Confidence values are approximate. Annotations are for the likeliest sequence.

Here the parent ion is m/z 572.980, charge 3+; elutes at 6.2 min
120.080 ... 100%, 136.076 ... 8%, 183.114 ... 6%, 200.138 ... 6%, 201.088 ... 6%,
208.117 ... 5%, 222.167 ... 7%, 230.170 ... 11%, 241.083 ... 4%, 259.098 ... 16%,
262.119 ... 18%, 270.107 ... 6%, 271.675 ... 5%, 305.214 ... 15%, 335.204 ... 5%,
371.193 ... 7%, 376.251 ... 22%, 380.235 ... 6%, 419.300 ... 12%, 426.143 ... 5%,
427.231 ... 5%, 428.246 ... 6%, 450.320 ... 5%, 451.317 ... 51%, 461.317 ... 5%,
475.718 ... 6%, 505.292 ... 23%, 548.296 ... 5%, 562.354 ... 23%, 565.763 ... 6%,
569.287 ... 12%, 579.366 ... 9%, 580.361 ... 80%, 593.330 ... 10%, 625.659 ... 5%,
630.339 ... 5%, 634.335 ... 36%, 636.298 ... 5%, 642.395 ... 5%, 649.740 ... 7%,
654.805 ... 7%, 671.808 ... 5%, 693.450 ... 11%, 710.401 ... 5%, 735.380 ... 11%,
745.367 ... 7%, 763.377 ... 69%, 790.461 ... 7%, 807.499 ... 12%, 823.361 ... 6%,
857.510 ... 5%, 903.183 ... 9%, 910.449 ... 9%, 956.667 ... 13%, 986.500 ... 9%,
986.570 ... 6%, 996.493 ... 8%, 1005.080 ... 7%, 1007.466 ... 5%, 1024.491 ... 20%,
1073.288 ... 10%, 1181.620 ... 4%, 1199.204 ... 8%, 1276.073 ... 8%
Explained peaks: 451.317 y1 +K[+304.2071] | 580.361 y2 +E | 693.450 y3 +I | 376.251 b1 +[+304.2071]-A | 505.292 b2 +E | 634.335 b3 +E | 763.377 b4 +E | 910.449 b5 +F | 1024.491 b6 +N | 562.354 y2-H2O | 790.461 y4-NH3 | 745.367 b4-H2O | 1007.466 b6-NH3 | 735.380 a4 | 996.493 a6 | 262.119 int(FN) | 120.080 immonium F | 305.214 whole tag
Call: [+304.2071]-AEEEFNIEK[+304.2071]
P(correct): 0.99
Mods: a TMTpro tag on the N-terminus and a TMTpro tag on K9; Chemical formula: C64[13C]14H123N13[15N]4O25; Monoisotopic mass: 1715.9227 Da; Matched intensity: 61%; Backbone bonds with an ion: 8 of 8; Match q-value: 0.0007

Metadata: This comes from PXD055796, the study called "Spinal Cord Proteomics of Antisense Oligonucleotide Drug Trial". The sample derives from Homo sapiens. Recorded for this sample: run type: fraction series; material: spinal cord tissue; extract: high-pH reversed-phase peptide fraction; fraction: 54. The protein sample was treated with trypsin for digestion. The measurements used Orbitrap Astral as the mass spectrometer and HCD for fragmentation.